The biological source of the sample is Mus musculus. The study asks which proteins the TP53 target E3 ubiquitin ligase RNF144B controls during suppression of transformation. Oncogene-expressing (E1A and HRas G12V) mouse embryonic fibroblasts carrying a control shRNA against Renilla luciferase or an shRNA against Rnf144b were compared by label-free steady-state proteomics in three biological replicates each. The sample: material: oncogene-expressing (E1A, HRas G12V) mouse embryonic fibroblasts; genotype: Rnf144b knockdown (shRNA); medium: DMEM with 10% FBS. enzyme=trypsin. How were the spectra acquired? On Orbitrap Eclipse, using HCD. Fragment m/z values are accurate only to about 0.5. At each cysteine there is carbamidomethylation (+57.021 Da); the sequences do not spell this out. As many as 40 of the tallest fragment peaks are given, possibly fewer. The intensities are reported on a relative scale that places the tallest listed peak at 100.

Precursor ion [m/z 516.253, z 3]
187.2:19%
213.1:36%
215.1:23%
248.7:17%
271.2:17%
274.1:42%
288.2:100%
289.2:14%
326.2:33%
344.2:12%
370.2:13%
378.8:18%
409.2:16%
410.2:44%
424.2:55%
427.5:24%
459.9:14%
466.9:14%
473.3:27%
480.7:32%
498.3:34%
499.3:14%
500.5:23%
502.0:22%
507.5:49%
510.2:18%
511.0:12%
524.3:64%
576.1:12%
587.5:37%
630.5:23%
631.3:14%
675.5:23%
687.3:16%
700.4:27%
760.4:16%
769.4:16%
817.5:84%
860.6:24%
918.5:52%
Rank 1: RETHYCLSPDIR
Est. probability: 0.99
Elemental formula: C65H103N21O21S
Explained intensity: 37%
Bond coverage: 5 of 11
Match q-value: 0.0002
Protein match: E3 ubiquitin-protein ligase RNF213 (Rnf213, E9Q555)
Precursor neutral mass: 1545.737 Da
Order taken from the database: R1-Y5, P9-D10, I11-R12
Interpreted peaks:
y_2-NH3: 271.2
y_2: 288.2
b_5^2 or b_8-H2O^3: 344.2
b_6^2: 424.2
b_7^2: 480.7
y_4: 500.5
b_4 or b_8^2: 524.3
y_5: 587.5
b_10^2: 630.5
b_5 or b_11^2: 687.3
y_6: 700.4
y_7: 860.6